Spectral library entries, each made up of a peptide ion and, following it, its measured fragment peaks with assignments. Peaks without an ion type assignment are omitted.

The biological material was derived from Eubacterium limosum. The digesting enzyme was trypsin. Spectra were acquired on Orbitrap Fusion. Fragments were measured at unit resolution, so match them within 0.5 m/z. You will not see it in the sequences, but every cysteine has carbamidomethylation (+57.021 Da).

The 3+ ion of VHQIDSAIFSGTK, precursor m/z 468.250
Mz: 147.1 | ab: 147 | label: y1
Mz: 270.2 | ab: 123 | label: y5++
Mz: 326.6 | ab: 235 | label: y6++
Mz: 362.2 | ab: 110 | label: y7++
Mz: 367.2 | ab: 328 | label: b7-H2O++
Mz: 376.3 | ab: 333 | label: b7++
Mz: 392.2 | ab: 121 | label: y4
Mz: 406.0 | ab: 111 | label: y8++
Mz: 423.8 | ab: 536 | label: b8-H2O++
Mz: 432.7 | ab: 999 | label: b8++
Mz: 506.4 | ab: 119 | label: b9++
Mz: 539.2 | ab: 815 | label: y5
Mz: 540.3 | ab: 245 | label: y5 iso1
Mz: 549.7 | ab: 100 | label: b10++
Mz: 628.8 | ab: 571 | label: b12++
Mz: 652.3 | ab: 343 | label: y6 or y12++
Mz: 751.4 | ab: 136 | label: b7
Chance of being right: 99%